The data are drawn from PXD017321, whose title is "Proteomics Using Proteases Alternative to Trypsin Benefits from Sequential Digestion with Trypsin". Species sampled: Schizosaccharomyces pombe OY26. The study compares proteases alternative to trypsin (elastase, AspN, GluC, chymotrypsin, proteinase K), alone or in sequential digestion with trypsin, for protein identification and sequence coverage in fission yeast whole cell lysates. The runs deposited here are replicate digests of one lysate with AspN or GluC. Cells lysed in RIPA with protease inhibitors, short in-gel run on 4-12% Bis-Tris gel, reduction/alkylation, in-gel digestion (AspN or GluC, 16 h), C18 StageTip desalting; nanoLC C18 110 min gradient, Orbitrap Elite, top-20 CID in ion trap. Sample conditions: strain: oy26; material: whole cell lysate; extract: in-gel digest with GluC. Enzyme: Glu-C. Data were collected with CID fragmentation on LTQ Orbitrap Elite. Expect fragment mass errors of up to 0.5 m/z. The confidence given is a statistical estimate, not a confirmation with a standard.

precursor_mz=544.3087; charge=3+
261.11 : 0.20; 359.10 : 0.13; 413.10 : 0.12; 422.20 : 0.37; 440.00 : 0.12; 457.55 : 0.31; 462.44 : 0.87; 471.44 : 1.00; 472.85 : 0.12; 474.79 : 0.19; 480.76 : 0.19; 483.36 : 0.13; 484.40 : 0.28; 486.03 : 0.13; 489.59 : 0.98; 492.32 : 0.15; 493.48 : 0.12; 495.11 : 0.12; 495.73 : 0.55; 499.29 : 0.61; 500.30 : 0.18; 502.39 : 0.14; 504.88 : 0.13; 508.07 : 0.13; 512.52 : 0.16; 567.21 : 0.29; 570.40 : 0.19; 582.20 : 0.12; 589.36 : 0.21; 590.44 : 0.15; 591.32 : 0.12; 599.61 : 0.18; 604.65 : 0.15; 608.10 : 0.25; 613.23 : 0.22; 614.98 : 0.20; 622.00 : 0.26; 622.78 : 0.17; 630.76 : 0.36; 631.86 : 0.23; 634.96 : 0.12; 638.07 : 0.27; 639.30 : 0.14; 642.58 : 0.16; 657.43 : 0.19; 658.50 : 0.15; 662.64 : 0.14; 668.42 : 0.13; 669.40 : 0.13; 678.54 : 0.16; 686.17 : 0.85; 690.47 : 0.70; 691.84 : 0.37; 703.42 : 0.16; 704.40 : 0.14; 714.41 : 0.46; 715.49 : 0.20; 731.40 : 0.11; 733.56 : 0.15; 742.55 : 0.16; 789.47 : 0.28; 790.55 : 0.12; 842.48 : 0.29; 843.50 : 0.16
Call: INRDASGKVTSLKLE
Estimated confidence: confident, 99%
PTMs: none
Monoisotopic mass: 1629.9050 Da
Precursor mass error: -0.4 ppm
Share of listed intensity explained: 46%
Bonds covered: 11 of 14
Organism: Schizosaccharomyces pombe
Measured neutral mass: 1629.904 Da
Order taken from the database: I1-D4
Fragment assignments: y2 261.11, y4 502.39, y5 589.36, y6 690.47, y7 789.47, b4 499.29, b5 570.40, b6 657.43, b7 714.41, b8 842.48, b8++ 422.20, b9++ 471.44, b12++ 622.00, b13++ 686.17, b14++ 742.55, b9-H2O++ 462.44, b4 M+1 500.30, b7 M+1 715.49, y7 M+1 790.55, b8 M+1 843.50